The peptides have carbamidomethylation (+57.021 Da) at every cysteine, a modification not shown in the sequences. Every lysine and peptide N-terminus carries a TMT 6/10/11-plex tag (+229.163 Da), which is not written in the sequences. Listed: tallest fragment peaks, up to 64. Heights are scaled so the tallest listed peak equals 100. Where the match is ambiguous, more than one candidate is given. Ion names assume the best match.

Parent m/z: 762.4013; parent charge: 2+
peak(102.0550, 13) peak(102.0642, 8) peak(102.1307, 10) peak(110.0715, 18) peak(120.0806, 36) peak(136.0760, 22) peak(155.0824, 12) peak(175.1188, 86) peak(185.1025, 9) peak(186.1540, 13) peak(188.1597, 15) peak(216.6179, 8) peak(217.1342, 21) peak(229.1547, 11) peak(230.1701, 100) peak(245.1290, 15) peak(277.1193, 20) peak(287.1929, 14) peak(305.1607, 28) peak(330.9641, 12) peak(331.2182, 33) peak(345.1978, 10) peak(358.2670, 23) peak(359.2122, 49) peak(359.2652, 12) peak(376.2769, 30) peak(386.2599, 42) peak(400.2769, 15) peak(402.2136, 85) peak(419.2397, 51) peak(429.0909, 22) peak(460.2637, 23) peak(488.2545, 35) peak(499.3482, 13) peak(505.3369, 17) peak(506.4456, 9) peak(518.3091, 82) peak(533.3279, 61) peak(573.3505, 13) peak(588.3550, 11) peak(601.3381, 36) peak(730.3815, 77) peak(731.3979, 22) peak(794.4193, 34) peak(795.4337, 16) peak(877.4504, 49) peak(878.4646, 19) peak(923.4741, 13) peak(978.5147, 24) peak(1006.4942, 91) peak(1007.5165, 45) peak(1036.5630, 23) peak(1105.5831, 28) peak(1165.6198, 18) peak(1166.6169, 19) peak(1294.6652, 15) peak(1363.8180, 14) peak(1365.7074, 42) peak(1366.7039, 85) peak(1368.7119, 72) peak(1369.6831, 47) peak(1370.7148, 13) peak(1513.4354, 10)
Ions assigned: 175.12 -> y1 +R; 419.24 -> y3 +PF; 518.31 -> y4 +V; 794.42 -> y6 +FE; 359.21 -> b1 +E; 488.25 -> b2 +E; 601.34 -> b3 +L; 730.38 -> b4 +E; 877.45 -> b5 +F; 1006.49 -> b6 +E; 305.16 -> y2-NH3; 402.21 -> y3-NH3; 331.22 -> a1; 460.26 -> a2; 217.13 -> int PF-CO; 245.13 -> int PF; 277.12 -> int EF; 102.06 -> E immonium; 120.08 -> F immonium; 230.17 -> cleaved tag
ID: EELEFEVPFR (secure)
Modifications: only the fixed ones | Explained intensity: 50% | Cleavages seen: 8 of 9 | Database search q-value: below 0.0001 | From protein: FACT complex subunit (Supt16h, D4A4J0) | Taxon: Rattus norvegicus | Measured neutral mass: 1522.788 Da | Residues whose order the peaks leave open: P8-F9

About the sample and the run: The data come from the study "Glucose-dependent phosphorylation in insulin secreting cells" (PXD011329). Organism: Rattus norvegicus. Recorded for this sample: strain: INS-1E; material: cell lysate; medium: Krebs-Ringer bicarbonate HEPES buffer; multiplexed conditions: high glucose 16.7 mM and low glucose 2.5 mM at 5, 30 and 60 min. The protease used was trypsin. These spectra were measured on LTQ Orbitrap Elite.